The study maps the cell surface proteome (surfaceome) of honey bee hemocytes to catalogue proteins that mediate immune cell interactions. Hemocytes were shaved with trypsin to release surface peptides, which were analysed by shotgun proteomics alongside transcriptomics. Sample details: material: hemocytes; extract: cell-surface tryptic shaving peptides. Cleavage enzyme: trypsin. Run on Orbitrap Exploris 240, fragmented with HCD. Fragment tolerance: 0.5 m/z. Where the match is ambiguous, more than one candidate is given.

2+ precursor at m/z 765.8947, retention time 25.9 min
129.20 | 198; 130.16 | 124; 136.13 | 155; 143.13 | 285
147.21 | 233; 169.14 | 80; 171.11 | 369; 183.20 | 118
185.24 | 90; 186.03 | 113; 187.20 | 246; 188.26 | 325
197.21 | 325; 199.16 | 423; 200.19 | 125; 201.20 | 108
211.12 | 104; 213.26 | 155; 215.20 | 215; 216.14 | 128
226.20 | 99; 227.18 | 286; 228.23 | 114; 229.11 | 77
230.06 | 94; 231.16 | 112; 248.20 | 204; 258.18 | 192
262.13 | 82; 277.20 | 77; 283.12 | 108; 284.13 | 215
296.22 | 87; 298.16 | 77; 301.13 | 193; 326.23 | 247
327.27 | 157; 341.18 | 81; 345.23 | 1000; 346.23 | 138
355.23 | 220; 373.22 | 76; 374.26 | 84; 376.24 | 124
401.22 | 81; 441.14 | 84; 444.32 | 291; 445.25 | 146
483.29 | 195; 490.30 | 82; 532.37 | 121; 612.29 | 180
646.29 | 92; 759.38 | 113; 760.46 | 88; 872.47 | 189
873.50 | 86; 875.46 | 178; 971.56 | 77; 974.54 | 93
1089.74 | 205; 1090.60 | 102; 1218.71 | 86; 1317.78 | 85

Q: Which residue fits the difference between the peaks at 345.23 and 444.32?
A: A difference of 99.09 is observed; it matches valine (V), residue mass 99.07.

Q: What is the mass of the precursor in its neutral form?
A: It is 1529.775 Da, since (m/z − 1.00728) × 2 gives that value.

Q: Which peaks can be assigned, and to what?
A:
  147.21 y1
  248.20 y2
  345.23 y3
  444.32 y4
  1089.74 y10
  1218.71 y11
  216.14 b2
  974.54 b9
  129.20 y1-18
  231.16 y2-17
  199.16 b2-17
  296.22 b3-17
  188.26 a2
  1090.60 y10 13C

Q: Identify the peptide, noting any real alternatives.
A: NTPEGAQEFIVPTK - 0.99

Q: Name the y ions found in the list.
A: y1, y2, y3, y4, y10 and y11.

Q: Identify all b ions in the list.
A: b2 and b9.

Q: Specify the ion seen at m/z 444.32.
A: m/z 444.32 corresponds to y4, i.e. the last 4 residues (VPTK), charge 1+.